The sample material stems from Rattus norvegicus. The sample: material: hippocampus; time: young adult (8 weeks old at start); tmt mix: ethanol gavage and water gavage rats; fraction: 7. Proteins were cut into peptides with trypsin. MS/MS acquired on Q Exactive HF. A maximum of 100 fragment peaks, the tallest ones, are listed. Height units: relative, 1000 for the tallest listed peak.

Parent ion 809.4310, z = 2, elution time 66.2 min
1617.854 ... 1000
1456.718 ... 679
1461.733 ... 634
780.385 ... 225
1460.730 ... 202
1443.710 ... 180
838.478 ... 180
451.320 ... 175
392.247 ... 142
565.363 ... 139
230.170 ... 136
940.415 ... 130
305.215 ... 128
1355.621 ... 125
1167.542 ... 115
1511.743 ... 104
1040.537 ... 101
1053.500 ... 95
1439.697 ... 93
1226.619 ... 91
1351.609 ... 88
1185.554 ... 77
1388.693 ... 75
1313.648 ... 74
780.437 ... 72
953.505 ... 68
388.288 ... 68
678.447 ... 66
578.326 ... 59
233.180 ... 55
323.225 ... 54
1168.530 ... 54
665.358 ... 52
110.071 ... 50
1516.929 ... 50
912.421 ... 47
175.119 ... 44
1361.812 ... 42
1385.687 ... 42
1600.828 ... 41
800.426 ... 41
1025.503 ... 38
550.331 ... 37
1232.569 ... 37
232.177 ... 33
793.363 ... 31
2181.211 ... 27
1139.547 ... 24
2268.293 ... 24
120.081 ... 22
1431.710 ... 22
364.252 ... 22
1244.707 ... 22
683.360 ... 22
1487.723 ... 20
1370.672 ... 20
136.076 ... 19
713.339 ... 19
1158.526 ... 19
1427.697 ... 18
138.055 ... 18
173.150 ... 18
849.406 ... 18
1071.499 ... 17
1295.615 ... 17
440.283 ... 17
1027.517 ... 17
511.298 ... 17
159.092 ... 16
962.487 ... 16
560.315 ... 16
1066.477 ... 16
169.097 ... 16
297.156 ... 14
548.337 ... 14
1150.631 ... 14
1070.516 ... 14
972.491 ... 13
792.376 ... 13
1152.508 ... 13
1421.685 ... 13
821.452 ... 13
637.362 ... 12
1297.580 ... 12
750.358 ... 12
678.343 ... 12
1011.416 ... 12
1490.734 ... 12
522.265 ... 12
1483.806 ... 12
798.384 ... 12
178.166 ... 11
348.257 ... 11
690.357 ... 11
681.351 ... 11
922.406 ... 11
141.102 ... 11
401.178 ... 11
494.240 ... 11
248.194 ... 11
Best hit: [TMTpro]-SWSDC[Carbamidomethyl]LNK[TMTpro]
Probability correct: 0.99
Mods: a TMTpro tag on the N-terminus, carbamidomethylation on C5 and a TMTpro tag on K8
Formula: C58[13C]14H114N14[15N]4O21S
Share of listed intensity explained: 44%
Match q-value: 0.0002
Protein match: FACT complex subunit (Supt16h, D4A4J0)
Measured neutral mass: 1616.847 Da
Residues the ladder does not order: none
Fragment ions: y1 451.320 | y2 565.363 | y3 678.447 | y4 838.478 | y5 953.505 | y6 1040.537 | y7 1226.619 | b1 392.247 | b2 578.326 | b3 665.358 | b4 780.385 | b5 940.415 | b6 1053.500 | b7 1167.542 | y2-NH3 548.337 | y4-NH3 821.452 | b2-H2O 560.315 | b5-H2O 922.406 | a1 364.252 | a2 550.331 | a3 637.362 | a5 912.421 | a6 1025.503 | a7 1139.547 | prec-H2O++ 800.426 | prec 1617.854 | imm W 159.092 | whole tag 305.215